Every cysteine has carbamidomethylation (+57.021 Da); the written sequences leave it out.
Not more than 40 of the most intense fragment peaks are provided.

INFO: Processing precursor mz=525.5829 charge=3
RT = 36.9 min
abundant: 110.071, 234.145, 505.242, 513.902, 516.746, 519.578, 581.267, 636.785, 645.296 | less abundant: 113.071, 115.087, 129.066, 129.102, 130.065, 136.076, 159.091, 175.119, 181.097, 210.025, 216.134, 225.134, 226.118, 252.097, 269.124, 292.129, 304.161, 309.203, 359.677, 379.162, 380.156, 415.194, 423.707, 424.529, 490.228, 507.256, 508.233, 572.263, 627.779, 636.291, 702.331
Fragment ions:
175.119 y1 +R
304.161 y2 +E
359.677 y5(2+) +ERE
423.707 y6(2+) +Q
516.746 y7(2+) +W
581.267 y8(2+) +E
645.296 y9(2+) +Q
636.291 b9(2+)
415.194 y3-H2O
508.233 y7-NH3(2+)
572.263 y8-H2O(2+)
636.785 y9-NH3(2+)
269.124 b2-NH3
627.779 b9-NH3(2+)
519.578 precursor-H2O(3+)
159.091 immonium W
Peptide: QR[+0.9840]QEWQEREER
Assignment confidence: 0.85
Other possibilities: Q[+0.9840]RQEWQEREER (0.05)
The doubt is over which residue is modified.
Modifications: citrullination on R2
Mass error: +2.2 ppm
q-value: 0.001
Measured neutral mass: 1573.727 Da
Order not shown by the fragments: Q1-R2, E7-E9

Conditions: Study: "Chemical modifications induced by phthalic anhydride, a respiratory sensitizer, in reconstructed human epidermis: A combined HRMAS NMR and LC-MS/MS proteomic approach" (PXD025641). In terms of species, the sample is from Homo sapiens. The sample: material: reconstructed human epidermis. Digestion: trypsin. Tandem mass spectra were obtained on Q Exactive HF.